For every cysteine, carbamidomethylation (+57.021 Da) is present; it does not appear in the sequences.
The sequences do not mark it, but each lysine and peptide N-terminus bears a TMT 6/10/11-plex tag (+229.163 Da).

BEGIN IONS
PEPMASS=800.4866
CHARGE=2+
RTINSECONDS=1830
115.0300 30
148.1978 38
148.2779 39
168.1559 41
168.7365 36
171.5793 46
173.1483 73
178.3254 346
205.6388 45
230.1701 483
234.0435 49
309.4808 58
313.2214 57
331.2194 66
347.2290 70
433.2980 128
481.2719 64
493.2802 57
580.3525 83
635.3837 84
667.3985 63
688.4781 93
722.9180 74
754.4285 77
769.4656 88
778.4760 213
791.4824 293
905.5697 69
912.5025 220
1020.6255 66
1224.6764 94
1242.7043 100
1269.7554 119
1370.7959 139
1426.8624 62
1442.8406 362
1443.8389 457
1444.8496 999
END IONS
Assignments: 433.2980 = y2 +GK, 667.3985 = y4 +SF, 754.4285 = y5 +S, 912.5025 = y7 +GT, 1269.7554 = y8 +K, 635.3837 = y8^2+, 331.2194 = b1 +T, 688.4781 = b2 +K, 791.4824 = prec-H2O^2+, 230.1701 = tag ion
Best hit: TKGTSSFGK - 99%
Molecular formula: C63[13C]12H125N14[15N]3O20
Calculated monoisotopic mass: 1598.9600 Da
Mass error: -0.9 ppm
Cleavages seen: 5 of 8
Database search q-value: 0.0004
Neutral mass: 1598.959 Da
Order not shown by the fragments: G3-T4, S6-F7, G8-K9

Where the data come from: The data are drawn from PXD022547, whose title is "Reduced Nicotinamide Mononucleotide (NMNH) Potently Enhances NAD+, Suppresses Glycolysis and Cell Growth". Sample: Homo sapiens. Sample conditions: material: cultured cells. The protease here was trypsin. For these measurements the instrument was Orbitrap Fusion Lumos and fragmentation was done by HCD.